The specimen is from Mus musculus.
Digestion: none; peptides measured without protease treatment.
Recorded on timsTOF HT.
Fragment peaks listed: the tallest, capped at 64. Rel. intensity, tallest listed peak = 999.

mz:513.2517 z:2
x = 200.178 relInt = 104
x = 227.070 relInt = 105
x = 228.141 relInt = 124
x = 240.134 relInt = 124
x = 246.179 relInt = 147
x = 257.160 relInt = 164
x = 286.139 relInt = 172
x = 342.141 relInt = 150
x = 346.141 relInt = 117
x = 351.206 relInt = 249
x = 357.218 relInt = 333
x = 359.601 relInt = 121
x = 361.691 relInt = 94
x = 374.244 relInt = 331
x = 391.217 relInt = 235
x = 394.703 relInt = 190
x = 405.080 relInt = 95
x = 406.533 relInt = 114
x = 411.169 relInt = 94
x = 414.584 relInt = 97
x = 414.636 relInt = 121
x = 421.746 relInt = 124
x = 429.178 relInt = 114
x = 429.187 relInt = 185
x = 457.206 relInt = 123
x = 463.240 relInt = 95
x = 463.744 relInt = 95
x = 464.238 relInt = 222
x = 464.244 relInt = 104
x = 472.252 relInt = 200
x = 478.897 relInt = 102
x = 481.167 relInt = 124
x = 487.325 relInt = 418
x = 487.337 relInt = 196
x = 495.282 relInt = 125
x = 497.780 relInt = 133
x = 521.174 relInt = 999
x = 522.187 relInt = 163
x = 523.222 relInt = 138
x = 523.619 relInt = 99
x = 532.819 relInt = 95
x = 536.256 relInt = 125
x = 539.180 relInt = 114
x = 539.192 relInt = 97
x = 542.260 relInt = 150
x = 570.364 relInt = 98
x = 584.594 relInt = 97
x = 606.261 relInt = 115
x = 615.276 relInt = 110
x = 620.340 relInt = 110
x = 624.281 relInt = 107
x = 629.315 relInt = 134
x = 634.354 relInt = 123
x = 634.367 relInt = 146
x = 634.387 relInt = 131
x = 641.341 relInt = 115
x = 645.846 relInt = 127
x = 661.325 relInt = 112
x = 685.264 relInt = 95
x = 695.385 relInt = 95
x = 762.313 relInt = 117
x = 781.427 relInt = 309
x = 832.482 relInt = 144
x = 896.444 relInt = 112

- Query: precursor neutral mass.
  Subtract 1.00728 from the m/z and multiply the result by 2: 1024.489 Da.

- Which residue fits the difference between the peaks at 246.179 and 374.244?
  A difference of 128.065 is observed; it matches glutamine (Q), residue mass 128.059.

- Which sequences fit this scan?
    EDFM[+15.9949]IQKV	high, 99%

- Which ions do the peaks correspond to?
  227.070: b2-H2O | 246.179: y2 | 357.218: y3-NH3 | 374.244: y3 | 391.217: y6 2+ | 487.325: y4 | 521.174: b4-H2O | 523.222: int DFM[+15.9949]I | 536.256: int FM[+15.9949]IQ | 539.180: b4 | 570.364: y5-CH4SO | 634.354: y5 | 762.313: b6-H2O | 781.427: y6 | 896.444: y7

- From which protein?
  Cytochrome P450 2A12 (Cyp2a12, P56593), residues 244 to 251 (shared; other genes: 1).

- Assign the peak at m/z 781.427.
  Ion y6 is the peak at m/z 781.427: the last 6 residues (FMIQKV), charge 1+.